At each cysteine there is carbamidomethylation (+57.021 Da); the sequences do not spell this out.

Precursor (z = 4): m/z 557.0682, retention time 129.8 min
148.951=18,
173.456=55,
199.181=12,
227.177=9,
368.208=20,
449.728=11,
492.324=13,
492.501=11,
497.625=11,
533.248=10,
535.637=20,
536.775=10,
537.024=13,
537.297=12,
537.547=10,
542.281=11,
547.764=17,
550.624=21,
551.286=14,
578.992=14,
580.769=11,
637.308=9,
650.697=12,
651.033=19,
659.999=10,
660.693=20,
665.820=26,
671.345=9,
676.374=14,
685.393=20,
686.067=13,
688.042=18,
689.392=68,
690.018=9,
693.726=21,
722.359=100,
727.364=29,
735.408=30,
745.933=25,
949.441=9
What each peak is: b13²⁺ 689.392; y6 735.408; b14²⁺ 745.933; b19³⁺ 693.726; b15³⁺ 535.637; b18³⁺ 660.693; y6²⁺ 368.208; y4 492.324; a2 199.181; b14³⁺ 497.625; b2 227.177
Rank 1: LIESKHEVTILGGLNEFVVK (confidence 90%)
Mods: none; Monoisotopic mass: 2224.2467 Da; Share of listed intensity explained: 32%; Bonds covered: 7 of 19

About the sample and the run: Organism of origin: Mus musculus. Experimental condition: run type: fraction series; strain: C57BL/6; material: hippocampus; extract: synaptosome fraction; treatment: DSSO cross-linking; fraction: SCX fraction 19. Proteins were subjected to digestion with trypsin. Measured on LTQ Orbitrap Elite (CID).